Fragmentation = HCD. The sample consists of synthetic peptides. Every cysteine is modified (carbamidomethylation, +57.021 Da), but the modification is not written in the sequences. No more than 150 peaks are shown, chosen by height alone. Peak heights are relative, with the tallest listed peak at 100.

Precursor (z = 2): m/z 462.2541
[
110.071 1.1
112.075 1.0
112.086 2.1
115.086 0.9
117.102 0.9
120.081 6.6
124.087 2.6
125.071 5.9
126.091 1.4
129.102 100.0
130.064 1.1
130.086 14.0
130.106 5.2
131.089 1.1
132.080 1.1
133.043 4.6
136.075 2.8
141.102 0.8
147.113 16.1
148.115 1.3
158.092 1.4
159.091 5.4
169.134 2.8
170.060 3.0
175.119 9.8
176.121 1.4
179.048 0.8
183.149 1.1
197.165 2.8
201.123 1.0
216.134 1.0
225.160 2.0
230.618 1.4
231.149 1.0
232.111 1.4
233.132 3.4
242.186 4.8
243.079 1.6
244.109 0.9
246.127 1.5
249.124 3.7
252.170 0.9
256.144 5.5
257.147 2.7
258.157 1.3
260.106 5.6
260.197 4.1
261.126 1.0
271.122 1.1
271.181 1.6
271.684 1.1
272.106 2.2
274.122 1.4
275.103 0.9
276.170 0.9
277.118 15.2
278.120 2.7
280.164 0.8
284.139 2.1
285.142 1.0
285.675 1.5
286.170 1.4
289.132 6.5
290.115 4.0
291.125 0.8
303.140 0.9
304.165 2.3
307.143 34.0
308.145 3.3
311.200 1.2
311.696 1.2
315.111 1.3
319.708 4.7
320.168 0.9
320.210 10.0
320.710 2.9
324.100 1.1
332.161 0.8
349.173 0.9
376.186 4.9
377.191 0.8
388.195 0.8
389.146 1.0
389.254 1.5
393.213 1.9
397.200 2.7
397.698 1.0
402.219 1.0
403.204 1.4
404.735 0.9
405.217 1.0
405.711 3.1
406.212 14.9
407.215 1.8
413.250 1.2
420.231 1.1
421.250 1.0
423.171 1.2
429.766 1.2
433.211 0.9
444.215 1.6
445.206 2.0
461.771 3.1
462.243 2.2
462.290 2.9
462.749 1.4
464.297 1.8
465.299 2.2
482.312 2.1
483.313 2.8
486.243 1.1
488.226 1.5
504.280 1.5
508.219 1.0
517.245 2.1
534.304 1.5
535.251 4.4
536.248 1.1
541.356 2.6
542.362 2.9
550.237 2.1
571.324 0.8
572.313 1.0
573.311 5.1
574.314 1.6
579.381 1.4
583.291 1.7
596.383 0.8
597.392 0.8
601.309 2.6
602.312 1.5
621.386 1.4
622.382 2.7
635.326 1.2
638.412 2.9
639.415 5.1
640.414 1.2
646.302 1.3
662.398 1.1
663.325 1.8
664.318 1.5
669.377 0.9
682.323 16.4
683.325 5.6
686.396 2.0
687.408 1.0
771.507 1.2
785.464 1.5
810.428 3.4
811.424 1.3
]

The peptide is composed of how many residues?
It has 7 residues.

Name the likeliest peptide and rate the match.
LKFEVCK (99%)

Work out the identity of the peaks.
120.081 imm. F; 129.102 y1-H2O; 130.086 y1-NH3; 130.106 y1-H2O 13C; 131.089 y1-NH3 13C; 133.043 imm. C(cam); 147.113 y1; 148.115 y1 13C; 225.160 b2-NH3; 242.186 b2; 289.132 y2-H2O; 290.115 y2-NH3; 307.143 y2; 308.145 y2 13C; 376.186 internal FEV; 377.191 internal FEV 13C; 389.146 internal EVC; 389.254 b3; 397.200 y6-NH3^2+; 405.711 y6^2+; 406.212 y3; 407.215 y3 13C; 504.280 internal KFEV; 517.245 y4-H2O; 535.251 y4; 682.323 y5; 683.325 y5 13C